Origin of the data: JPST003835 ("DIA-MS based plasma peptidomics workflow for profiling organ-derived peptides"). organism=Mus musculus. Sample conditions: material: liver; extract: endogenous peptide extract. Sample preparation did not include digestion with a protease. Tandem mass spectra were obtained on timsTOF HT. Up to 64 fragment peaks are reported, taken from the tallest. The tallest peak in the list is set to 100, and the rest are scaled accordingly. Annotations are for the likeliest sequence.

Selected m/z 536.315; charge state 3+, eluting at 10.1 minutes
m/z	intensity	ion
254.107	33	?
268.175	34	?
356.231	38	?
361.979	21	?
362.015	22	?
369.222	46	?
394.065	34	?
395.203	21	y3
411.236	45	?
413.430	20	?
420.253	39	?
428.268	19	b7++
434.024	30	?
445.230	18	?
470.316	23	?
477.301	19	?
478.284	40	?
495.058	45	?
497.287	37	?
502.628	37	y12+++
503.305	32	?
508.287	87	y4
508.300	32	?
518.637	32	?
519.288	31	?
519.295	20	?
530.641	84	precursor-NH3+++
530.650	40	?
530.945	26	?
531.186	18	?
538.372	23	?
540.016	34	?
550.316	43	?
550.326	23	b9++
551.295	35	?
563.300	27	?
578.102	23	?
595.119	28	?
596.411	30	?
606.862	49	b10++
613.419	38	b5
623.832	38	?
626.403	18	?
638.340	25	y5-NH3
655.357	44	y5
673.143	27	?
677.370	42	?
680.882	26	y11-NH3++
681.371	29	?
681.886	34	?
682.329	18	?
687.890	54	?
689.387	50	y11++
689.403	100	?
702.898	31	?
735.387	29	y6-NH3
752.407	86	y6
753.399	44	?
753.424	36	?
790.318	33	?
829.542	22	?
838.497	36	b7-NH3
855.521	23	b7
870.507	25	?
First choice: TKVRKNQPFLGYR
ID confidence: 99%
Molecular formula: C73H119N23O18
Bonds covered: 7 of 12
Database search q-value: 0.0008
Species: Mus musculus
Order not shown by the fragments: V3-K5, N6-Q7, G11-R13